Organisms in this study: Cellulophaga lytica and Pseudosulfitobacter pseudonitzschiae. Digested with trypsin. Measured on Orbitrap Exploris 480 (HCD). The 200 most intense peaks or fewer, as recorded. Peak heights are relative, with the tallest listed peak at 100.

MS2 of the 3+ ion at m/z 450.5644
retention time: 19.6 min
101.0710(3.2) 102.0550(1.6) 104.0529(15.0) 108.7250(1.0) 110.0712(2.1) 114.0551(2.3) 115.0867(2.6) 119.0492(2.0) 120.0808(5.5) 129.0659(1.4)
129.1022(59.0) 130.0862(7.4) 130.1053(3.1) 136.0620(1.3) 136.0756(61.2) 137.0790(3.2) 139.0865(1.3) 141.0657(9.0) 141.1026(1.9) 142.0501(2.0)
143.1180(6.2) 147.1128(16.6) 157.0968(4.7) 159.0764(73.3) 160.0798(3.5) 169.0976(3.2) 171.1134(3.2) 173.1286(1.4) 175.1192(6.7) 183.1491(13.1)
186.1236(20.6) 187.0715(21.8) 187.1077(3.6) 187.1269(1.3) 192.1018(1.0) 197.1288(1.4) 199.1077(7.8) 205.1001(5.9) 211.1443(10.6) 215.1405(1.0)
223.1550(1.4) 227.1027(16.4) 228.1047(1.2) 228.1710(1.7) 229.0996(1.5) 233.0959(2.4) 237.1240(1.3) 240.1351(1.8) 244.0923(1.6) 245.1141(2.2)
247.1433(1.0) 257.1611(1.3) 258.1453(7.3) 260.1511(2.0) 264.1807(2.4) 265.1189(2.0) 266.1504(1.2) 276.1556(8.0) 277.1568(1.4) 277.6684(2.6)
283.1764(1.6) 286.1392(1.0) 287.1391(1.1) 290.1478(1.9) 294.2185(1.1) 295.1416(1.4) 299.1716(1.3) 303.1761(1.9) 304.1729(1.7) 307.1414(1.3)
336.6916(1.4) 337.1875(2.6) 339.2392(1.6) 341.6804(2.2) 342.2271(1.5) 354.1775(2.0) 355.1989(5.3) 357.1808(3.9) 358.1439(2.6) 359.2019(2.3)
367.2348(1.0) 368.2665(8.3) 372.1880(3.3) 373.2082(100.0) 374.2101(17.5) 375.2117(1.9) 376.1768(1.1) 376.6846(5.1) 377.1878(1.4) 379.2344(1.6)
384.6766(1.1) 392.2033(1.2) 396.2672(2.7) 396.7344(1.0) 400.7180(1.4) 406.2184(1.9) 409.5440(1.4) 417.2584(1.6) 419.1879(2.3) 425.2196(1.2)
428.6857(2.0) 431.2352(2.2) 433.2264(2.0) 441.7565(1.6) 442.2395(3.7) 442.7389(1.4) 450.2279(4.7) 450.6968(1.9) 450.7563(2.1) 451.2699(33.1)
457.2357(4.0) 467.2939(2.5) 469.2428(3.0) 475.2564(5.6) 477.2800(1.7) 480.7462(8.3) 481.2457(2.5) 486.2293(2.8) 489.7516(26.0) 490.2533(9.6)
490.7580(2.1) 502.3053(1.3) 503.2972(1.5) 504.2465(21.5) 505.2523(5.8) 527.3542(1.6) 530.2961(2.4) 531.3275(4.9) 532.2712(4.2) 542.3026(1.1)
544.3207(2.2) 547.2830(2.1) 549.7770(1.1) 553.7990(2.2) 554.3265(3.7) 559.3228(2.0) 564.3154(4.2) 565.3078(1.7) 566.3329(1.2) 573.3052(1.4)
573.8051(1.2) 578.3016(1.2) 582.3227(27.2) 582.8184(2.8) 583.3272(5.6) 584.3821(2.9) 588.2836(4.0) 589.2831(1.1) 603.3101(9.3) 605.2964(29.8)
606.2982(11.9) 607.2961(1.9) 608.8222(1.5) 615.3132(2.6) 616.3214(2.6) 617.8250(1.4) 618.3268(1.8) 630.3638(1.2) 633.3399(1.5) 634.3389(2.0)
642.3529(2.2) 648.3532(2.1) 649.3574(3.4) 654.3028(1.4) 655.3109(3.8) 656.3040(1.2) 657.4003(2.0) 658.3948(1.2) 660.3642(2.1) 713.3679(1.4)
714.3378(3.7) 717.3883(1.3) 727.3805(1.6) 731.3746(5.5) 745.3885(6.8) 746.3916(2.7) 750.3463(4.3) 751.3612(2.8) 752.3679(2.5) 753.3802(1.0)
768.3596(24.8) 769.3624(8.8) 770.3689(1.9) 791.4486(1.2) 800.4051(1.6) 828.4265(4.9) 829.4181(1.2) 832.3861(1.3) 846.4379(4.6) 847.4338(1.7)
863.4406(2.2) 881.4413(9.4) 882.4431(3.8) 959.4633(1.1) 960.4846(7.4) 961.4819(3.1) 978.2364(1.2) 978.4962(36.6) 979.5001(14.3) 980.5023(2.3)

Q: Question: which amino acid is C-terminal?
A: It is lysine (K).

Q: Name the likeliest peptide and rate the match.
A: DAGKPLYTMPEK - confident

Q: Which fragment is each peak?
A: 101.0710 internal-AG-CO | 102.0550 E immonium | 104.0529 M immonium | 129.0659 internal-AG | 129.1022 y1-H2O | 130.0862 y1-NH3 | 130.1053 y1-H2O 13C | 136.0756 Y immonium | 137.0790 Y immonium 13C | 147.1128 y1 | 159.0764 a2 | 160.0798 a2 13C | 183.1491 internal-PL-CO | 186.1236 internal-GK | 187.0715 b2 | 187.1077 y3²⁺ | 187.1269 internal-GK 13C | 199.1077 internal-PE-CO | 205.1001 internal-TM-CO | 211.1443 internal-PL | 227.1027 internal-PE | 228.1047 internal-PE 13C | 229.0996 internal-MP | 233.0959 internal-TM | 237.1240 internal-YT-CO | 244.0923 b3 | 257.1611 internal-AGK | 258.1453 y2-H2O | 265.1189 internal-YT | 276.1556 y2 | 277.1568 internal-LY | 283.1764 internal-GKP | 339.2392 internal-KPL | 354.1775 b4-H2O | 355.1989 y3-H2O | 358.1439 internal-MPE | 372.1880 b4 | 373.2082 y3 | 374.2101 internal-PLY | 375.2117 internal-PLY 13C | 469.2428 b5 | 475.2564 internal-PLYT | 480.7462 y8-H2O²⁺ | 481.2457 y8-H2O²⁺ 13C | 489.7516 y8²⁺ | 490.2533 y8²⁺ 13C | 490.7580 y8²⁺ 13C2 | 502.3053 internal-KPLY | 504.2465 y4 | 505.2523 y4 13C | 553.7990 y9²⁺ | 554.3265 a6 | 564.3154 b6-H2O | 573.3052 y10-H2O²⁺ | 573.8051 y10-H2O²⁺ 13C | 582.3227 b6 | 583.3272 b6 13C | 605.2964 y5 | 606.2982 internal-PLYTM | 607.2961 internal-PLYTM 13C | 608.8222 y11-H2O²⁺ | 617.8250 y11²⁺ | 618.3268 y11²⁺ 13C | 717.3883 a7 | 727.3805 b7-H2O | 745.3885 b7 | 746.3916 b7 13C | 750.3463 y6-H2O | 768.3596 y6 | 769.3624 y6 13C | 770.3689 y6 13C2 | 828.4265 b8-H2O | 846.4379 b8 | 847.4338 b8 13C | 863.4406 y7-H2O | 881.4413 y7 | 882.4431 y7 13C | 959.4633 b9-H2O | 960.4846 y8-H2O | 961.4819 y8-H2O 13C | 978.4962 y8 | 979.5001 y8 13C | 980.5023 y8 13C2
Likely co-fragmented peptide: GLQALEDR (2+, m/z 451.24): 171.1134 b2 | 175.1192 y1 | 290.1478 y2 | 299.1716 b3 | 419.1879 y3 | 532.2712 y4 | 603.3101 y5